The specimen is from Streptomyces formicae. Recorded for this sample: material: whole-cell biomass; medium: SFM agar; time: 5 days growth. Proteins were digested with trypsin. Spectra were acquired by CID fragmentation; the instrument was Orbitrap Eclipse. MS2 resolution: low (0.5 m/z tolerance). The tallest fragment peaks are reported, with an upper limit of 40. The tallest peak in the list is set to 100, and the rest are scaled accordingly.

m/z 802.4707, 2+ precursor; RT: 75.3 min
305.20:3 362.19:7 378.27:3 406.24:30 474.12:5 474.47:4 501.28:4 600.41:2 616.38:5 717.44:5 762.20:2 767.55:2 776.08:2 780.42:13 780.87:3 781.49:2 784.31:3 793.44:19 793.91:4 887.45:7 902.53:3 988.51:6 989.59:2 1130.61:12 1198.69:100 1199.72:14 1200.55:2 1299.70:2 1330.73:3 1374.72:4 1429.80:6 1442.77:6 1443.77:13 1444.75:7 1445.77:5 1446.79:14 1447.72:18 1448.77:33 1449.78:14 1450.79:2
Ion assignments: 378.27 = a(1) | 406.24 = b(1) | 474.47 = y(4) | 616.38 = b(3) | 717.44 = b(4) | 793.44 = parent-H2O 2+ | 887.45 = y(8) | 902.53 = b(6) | 988.51 = y(9) | 989.59 = y(9) 13C | 1130.61 = b(8) | 1198.69 = y(11) | 1199.72 = y(11) 13C | 1330.73 = b(10) | 1429.80 = b(11)
Possible sequences:
#1 (+304.21)-TPLTGQVESLVR	0.99
PTMs: a TMTpro tag on the N-terminus; Molecular formula: C64[13C]7H123N17[15N]2O22; Mass error: +0.2 ppm; Cleavages seen: 7 of 11; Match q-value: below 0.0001; Protein: 1-pyrroline-4-hydroxy-2-carboxylate deaminase (KY5_6954c, A0A291QK70); Protein positions: 279-290; Taxon: Streptomyces formicae; Stretches of unproven order: P2-L3, G5-Q6, V7-E8, S9-L10